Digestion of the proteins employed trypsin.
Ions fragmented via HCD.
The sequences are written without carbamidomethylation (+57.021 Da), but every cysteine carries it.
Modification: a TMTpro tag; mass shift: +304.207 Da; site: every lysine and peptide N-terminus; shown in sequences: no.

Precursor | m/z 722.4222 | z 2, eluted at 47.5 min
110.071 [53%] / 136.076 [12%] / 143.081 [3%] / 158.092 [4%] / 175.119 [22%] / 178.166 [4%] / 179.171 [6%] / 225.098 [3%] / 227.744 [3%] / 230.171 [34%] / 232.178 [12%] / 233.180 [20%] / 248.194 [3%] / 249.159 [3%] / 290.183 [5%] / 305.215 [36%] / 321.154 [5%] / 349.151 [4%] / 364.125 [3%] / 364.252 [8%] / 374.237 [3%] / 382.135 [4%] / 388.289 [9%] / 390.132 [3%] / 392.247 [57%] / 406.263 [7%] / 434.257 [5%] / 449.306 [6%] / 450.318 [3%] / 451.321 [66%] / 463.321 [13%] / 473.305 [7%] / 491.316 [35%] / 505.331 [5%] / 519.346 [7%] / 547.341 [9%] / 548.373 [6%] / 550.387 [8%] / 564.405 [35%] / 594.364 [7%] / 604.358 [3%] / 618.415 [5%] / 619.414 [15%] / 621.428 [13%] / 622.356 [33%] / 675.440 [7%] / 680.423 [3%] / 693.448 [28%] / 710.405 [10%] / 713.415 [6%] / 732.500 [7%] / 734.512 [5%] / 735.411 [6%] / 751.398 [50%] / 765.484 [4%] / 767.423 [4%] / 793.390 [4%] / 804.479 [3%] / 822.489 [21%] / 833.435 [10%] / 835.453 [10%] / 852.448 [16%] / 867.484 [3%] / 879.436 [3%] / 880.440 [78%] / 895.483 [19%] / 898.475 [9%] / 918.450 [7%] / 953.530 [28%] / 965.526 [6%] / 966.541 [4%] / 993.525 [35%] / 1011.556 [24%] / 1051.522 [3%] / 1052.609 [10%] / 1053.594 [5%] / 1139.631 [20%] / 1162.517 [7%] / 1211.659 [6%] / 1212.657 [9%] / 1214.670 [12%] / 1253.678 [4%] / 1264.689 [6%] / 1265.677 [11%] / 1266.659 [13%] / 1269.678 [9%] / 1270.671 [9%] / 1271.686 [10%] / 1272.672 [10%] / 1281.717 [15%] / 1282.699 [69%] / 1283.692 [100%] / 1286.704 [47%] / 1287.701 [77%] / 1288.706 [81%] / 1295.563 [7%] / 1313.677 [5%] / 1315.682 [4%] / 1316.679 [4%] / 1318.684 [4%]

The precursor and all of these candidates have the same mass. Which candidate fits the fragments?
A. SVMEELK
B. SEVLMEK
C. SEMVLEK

Option A, SVMEELK. Count the b and y ions that match: 12 for A, 4 for B and 6 for C.

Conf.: 0.99
Ion assignments: y1 451.321 | y2 564.405 | y3 693.448 | y4 822.489 | y5 953.530 | y6 1052.609 | b1 392.247 | b2 491.316 | b3 622.356 | b4 751.398 | b5 880.440 | b6 993.525 | y3-H2O 675.440 | y4-H2O 804.479 | b2-H2O 473.305 | a1 364.252 | a2 463.321 | a3 594.364 | a5 852.448 | a6 965.526 | parent-H2O(2+) 713.415 | internal-MEE 390.132 | whole tag 305.215
Likely co-fragmented peptide: ELYGQVLYR [z=2] - y1 175.119 | b2 547.341 | b3 710.405 | y6 735.411 | b4 767.423 | b5 895.483 | y7 898.475